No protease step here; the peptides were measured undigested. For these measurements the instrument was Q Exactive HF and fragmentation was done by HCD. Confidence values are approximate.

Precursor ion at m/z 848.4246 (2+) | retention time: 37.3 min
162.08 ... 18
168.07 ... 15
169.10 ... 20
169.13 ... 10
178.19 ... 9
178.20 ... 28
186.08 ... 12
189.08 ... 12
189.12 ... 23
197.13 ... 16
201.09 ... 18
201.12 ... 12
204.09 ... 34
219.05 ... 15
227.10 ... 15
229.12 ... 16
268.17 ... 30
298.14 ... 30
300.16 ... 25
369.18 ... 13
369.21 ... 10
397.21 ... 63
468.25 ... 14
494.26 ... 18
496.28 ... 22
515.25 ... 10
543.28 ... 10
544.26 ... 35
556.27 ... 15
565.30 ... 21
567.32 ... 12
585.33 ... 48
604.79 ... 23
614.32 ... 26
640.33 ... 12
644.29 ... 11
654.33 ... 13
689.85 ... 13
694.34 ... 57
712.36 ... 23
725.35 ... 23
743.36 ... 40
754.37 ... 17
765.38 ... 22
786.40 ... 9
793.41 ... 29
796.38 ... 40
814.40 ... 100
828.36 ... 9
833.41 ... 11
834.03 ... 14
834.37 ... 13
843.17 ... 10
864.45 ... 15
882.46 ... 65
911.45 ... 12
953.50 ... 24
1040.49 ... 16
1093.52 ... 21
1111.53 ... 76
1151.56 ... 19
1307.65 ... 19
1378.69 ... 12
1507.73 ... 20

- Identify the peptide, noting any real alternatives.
  EAKDAEVAPEAPVAEVA
Match confidence: high

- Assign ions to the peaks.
  internal AP = 169.10; internal PV-CO = 169.13; y2 = 189.12; internal PV = 197.13; b2 = 201.09; internal EV-CO = 201.12; internal PE = 227.10; internal EV = 229.12; internal VAP = 268.17; internal APE = 298.14; y3-H2O = 300.16; internal APEA = 369.18; internal EVAP = 397.21; internal PEAPV = 494.26; internal PVAEV = 496.28; b5 = 515.25; b11++ = 556.27; internal PEAPVA = 565.30; y6-H2O = 567.32; y6 = 585.33; b12++ = 604.79; b6 = 644.29; b13++ = 654.33; b14++ = 689.85; b7-H2O = 725.35; b7 = 743.36; b15++ = 754.37; a8 = 786.40; b8-H2O = 796.38; b8 = 814.40; y9-H2O = 864.45; y9 = 882.46; b9 = 911.45; y10 = 953.50; b10 = 1040.49; b11-H2O = 1093.52; b11 = 1111.53; b13 = 1307.65; b14 = 1378.69; b15 = 1507.73

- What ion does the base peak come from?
  At m/z 814.40 the ion is b8, which denotes the first 8 residues (EAKDAEVA), charge 1+.

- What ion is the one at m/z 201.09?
  m/z 201.09 represents b2, namely the first 2 residues (EA), charge 1+.